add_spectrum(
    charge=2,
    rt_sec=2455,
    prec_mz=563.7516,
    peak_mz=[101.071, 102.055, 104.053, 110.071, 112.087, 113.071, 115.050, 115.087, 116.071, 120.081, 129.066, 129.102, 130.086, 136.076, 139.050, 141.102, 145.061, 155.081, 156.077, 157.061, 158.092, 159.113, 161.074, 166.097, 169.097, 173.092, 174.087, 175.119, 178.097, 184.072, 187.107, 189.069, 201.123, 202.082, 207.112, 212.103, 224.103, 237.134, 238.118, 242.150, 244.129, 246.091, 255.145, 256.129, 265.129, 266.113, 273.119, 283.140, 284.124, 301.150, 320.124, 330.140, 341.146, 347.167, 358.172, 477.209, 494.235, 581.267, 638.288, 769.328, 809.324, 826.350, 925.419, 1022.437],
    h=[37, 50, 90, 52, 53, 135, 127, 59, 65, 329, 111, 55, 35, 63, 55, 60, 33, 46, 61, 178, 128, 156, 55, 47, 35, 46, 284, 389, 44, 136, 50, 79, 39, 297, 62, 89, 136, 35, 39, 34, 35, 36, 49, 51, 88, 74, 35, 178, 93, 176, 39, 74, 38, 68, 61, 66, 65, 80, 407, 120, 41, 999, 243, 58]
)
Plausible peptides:
1. NSVGMGSFGDR - secure
Modifications: none
Molecular formula: C45H71N15O17S
Theoretical neutral mass: 1125.4873 Da
Precursor error: +1.2 ppm
Matched intensity: 71%
Protein: rRNA 2'-O-methyltransferase fibrillarin (bma-fib-1, A0A0K0IZC8)
Taxon: Brugia malayi
Measured neutral mass: 1125.489 Da
Order taken from the database: N1-S2, G9-D10
Peak labels:
- y1, 175.119
- y3, 347.167
- y4, 494.235
- y5, 581.267
- y6, 638.288
- y7, 769.328
- y8, 826.350
- y9, 925.419
- b2, 202.082
- b3, 301.150
- b4, 358.172
- y1-NH3, 158.092
- y2-NH3, 273.119
- y3-NH3, 330.140
- y4-NH3, 477.209
- y8-NH3, 809.324
- b2-H2O, 184.072
- b3-H2O, 283.140
- b3-NH3, 284.124
- b4-NH3, 341.146
- a2, 174.087
- internal GS, 145.061
- internal SV-CO, 159.113
- internal GM-CO, 161.074
- internal SV-H2O, 169.097
- internal SV, 187.107
- internal GM, 189.069
- internal SVG, 244.129
- internal GMG, 246.091
- internal FGD, 320.124
- immonium M, 104.053
- immonium R-NH3, 112.087
- immonium F, 120.081

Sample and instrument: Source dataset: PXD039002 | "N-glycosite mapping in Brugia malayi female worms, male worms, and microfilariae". Sample species: Brugia malayi. Sample conditions: material: microfilariae; time: microfilariae; treatment: PNGase F deglycosylation in 18O water; extract: total tryptic peptides (no enrichment). Protein cleavage by trypsin. Precursors were fragmented using HCD; instrument: Q Exactive.